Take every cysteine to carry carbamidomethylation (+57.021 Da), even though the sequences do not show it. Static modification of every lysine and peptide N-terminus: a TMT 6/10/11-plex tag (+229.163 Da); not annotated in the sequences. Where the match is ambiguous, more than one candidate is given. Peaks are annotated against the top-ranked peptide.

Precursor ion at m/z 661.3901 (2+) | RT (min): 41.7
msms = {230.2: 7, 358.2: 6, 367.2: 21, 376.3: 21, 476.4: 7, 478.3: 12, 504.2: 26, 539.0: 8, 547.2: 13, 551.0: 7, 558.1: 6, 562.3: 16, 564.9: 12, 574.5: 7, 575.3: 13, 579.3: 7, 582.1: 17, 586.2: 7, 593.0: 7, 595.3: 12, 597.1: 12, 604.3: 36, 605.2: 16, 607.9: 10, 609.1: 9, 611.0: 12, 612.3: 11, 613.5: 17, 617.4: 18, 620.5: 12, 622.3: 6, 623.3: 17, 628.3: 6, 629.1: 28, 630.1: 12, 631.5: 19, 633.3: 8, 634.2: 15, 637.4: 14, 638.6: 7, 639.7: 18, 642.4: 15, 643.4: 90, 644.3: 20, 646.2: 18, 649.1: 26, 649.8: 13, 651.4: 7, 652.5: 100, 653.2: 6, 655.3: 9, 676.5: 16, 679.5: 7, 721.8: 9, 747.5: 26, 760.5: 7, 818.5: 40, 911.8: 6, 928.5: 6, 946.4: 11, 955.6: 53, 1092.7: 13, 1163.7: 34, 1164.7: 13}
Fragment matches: precursor-H2O 2+ at 652.5, y7 at 955.6, y6 at 818.5, y5 at 747.5, b2 at 504.2, b1 at 367.2, y1 at 376.3, b4 at 646.2, y3 at 562.3, y4 at 676.5, b3 at 575.3, a3 at 547.2, y7 2+ at 478.3, b7 at 946.4, b5 at 760.5, a2 at 476.4, y1-H2O at 358.2, b4-H2O at 628.3, b7-H2O at 928.5
Putative IDs:
* HHAANSVK (confidence 99%)
Molecular formula: C52[13C]8H98N16[15N]2O15 | Calculated monoisotopic mass: 1320.7668 Da | Error: -0.9 ppm | Share of listed intensity explained: 39% | Bond coverage: 6 of 7 | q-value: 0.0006 | Protein match: Succinate-semialdehyde dehydrogenase, mitochondrial (Aldh5a1, P51650) | Species: Rattus norvegicus | Cleavage: one end was not made by the enzyme | Stretches of unproven order: S6-V7

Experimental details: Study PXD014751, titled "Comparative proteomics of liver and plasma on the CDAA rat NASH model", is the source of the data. This sample is of Rattus norvegicus origin. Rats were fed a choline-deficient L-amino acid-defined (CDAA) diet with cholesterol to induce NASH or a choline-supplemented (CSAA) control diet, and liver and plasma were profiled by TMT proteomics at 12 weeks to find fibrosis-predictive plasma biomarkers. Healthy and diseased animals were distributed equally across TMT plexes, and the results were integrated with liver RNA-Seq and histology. Liver homogenised, or plasma depleted of six abundant proteins; SDS denaturation, TCEP/iodoacetamide, acetone precipitation, trypsin/LysC digest, TMT labelling, high-pH reversed-phase fractionation into 8 fractions; nanoLC C18 75 cm, Orbitrap Fusion Lumos SPS-MS3. Conditions of this sample: strain: Han Wistar (RjHan:WI); time: 12 weeks on diet; diet: CDAA and CSAA animals mixed in one TMT plex. Proteins were proteolysed with trypsin. These are CID spectra acquired on Orbitrap Fusion Lumos. The fragment scans are low resolution (about ±0.5 m/z).